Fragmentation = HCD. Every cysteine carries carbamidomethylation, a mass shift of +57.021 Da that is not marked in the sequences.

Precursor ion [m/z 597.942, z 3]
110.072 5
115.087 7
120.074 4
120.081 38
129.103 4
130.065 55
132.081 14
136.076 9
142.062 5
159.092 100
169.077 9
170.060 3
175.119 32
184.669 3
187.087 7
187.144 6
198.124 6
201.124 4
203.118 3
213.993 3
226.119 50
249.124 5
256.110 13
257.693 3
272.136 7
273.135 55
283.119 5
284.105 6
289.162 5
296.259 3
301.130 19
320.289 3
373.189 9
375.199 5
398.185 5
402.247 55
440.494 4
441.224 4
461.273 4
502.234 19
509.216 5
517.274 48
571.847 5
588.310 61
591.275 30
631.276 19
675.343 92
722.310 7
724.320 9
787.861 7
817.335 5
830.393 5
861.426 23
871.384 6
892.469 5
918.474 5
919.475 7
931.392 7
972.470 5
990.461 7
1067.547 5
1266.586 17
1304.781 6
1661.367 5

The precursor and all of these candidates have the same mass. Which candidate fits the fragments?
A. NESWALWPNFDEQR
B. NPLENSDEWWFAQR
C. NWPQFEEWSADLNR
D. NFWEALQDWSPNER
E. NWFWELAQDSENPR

C

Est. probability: 98%
Peak labels:
- y(1), 175.119
- y(2), 289.162
- y(3), 402.247
- y(4), 517.274
- y(5), 588.310
- y(6), 675.343
- y(7), 861.426
- y(8), 990.461
- y(10), 1266.586
- b(2), 301.130
- b(3), 398.185
- b(7), 931.392
- y(2)-NH3, 272.136
- b(2)-H2O, 283.119
- b(2)-NH3, 284.105
- b(4)-NH3, 509.216
- a(2), 273.135
- PQ-CO internal, 198.124
- PQ internal, 226.119
- PQF internal, 373.189
- PQFE internal, 502.234
- PQFEE internal, 631.276
- immonium F, 120.081
- immonium W, 159.092